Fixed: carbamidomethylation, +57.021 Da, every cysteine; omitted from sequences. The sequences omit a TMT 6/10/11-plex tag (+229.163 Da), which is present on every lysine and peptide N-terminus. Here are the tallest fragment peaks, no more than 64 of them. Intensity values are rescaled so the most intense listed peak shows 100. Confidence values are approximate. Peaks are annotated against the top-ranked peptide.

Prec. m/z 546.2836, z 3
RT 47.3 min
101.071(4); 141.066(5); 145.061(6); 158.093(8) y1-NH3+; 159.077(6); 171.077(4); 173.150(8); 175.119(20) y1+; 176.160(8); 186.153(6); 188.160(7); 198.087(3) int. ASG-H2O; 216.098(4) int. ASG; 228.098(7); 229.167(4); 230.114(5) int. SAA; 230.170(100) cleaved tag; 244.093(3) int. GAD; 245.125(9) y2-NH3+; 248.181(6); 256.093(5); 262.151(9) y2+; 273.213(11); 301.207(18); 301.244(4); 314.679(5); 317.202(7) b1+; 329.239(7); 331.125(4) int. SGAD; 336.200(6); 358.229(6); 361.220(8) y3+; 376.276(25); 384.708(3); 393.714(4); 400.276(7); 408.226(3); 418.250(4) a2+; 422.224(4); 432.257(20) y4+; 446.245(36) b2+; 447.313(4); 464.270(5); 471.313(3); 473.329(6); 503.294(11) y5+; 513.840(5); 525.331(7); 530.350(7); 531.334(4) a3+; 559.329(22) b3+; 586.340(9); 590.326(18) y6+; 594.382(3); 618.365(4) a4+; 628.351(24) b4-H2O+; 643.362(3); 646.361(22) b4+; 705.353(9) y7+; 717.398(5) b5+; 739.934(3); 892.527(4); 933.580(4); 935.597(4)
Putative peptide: SELSASGADSAAVSR (99%)
Modifications: only the fixed ones
Formula: C63[13C]4H114N19[15N]O27
Calculated monoisotopic mass: 1635.8267 Da
Mass error: +1.4 ppm
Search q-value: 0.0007
Measured neutral mass: 1635.829 Da
Order not shown by the fragments: S6-A8

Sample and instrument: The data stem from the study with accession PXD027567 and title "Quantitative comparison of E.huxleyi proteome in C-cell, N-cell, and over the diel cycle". The sample material stems from Emiliania huxleyi. Enzyme used for proteolysis: trypsin. Acquisition details: instrument Q Exactive HF, fragmentation HCD.